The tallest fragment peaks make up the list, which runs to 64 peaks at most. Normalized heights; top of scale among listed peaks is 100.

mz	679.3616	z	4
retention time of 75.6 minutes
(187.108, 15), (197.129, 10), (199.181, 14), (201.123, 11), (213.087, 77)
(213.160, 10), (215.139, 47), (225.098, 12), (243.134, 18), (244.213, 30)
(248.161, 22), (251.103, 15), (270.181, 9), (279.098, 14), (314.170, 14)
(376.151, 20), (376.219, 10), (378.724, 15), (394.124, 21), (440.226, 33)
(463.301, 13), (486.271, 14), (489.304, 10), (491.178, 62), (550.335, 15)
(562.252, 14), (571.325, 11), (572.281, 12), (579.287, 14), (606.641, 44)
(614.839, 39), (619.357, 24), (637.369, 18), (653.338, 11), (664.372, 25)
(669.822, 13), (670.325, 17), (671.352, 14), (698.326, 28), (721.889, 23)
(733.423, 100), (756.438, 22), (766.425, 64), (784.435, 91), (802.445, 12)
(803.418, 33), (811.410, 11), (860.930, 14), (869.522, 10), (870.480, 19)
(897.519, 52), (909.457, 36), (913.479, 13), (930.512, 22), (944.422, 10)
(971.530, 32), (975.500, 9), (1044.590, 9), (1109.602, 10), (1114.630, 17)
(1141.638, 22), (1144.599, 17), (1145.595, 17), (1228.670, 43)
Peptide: LLVHSSFIPDYDVSGITHPFLQTK (confidence 0.99)
Molecular formula: C127H192N30O36 | Bonds covered: 17 of 23 | Source protein: AP-1 complex subunit gamma (EHI_196890, C4LVA7) | Species: Entamoeba histolytica
Matched peaks: 187.108: internal-VS, 197.129: internal-IT-H2O, 199.181: a(2), 213.087: internal-PD, 213.160: internal-LV, 215.139: internal-IT, 225.098: internal-HS, 248.161: y(2), 251.103: internal-DY-CO, 279.098: internal-DY, 376.151: internal-PDY, 376.219: y(3), 394.124: internal-DYD, 463.301: b(4), 486.271: y(8)^2+, 489.304: y(4), 491.178: internal-PDYD, 550.335: b(5), 571.325: y(10)^2+, 606.641: y(16)^3+, 614.839: y(11)^2+, 619.357: b(6)-H2O, 637.369: b(6), 664.372: y(12)^2+, 721.889: y(13)^2+, 733.423: y(6), 756.438: a(7), 766.425: b(7)-H2O, 784.435: b(7), 803.418: y(14)^2+, 860.930: y(15)^2+, 869.522: a(8), 870.480: y(7), 897.519: b(8), 909.457: y(16)^2+, 971.530: y(8), 1109.602: b(10), 1141.638: y(10), 1228.670: y(11)

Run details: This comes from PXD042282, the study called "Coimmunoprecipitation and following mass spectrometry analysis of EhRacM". The origin of the sample is Entamoeba histolytica HM-1:IMSS. Conditions of this sample: strain: HM-1:IMSS; material: trophozoites; genotype: HA-EhRacM overexpression; treatment: DSP crosslinking; medium: BIS medium; extract: anti-HA co-immunoprecipitation eluate. The digestion used trypsin. Source instrument: Orbitrap Fusion Lumos.